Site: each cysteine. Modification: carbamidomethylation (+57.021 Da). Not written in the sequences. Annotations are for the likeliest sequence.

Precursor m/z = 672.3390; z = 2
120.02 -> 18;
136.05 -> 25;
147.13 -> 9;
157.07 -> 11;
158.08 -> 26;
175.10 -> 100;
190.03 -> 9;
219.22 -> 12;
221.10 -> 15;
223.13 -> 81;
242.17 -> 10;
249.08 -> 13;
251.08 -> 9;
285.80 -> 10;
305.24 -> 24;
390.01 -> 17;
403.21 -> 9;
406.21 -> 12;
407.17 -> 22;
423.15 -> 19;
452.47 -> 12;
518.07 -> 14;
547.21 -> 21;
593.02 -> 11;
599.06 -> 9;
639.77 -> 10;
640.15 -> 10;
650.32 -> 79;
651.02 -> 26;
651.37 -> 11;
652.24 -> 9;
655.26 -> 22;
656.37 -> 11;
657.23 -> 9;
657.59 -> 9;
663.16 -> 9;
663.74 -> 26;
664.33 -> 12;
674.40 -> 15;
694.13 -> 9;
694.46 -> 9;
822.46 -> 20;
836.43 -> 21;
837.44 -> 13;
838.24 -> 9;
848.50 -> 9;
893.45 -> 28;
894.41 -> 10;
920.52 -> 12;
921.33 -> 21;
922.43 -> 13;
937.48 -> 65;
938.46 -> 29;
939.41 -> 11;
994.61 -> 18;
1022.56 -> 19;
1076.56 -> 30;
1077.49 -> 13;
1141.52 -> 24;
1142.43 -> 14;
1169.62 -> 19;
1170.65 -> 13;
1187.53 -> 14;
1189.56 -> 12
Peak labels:
175.10: y(1)
423.15: y(3)
650.32: y(5)
836.43: y(7)
937.48: y(8)
251.08: b(2)
407.17: b(3)
694.46: b(6)
822.46: b(7)
921.33: b(8)
1022.56: b(9)
1169.62: b(10)
157.07: y(1)-H2O
158.08: y(1)-NH3
305.24: y(2)-NH3
406.21: y(3)-NH3
1076.56: y(9)-NH3
223.13: a(2)
547.21: b(5)-H2O or y(9)²⁺
120.02: F immonium
136.05: Y immonium
837.44: y(7) 13C
922.43: b(8) 13C
938.46: y(8) 13C
1077.49: y(9)-NH3 13C
1170.65: b(10) 13C
Likeliest peptide: SYRTGEQVTFR 0.99
Mods: none
Theoretical neutral mass: 1342.6630 Da
Measured neutral mass: 1342.663 Da
Order not shown by the fragments: S1-Y2, G5-E6

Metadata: Organism: Mus musculus. Digestion: trypsin. Low-resolution MS/MS; allow 0.5 m/z on fragment masses.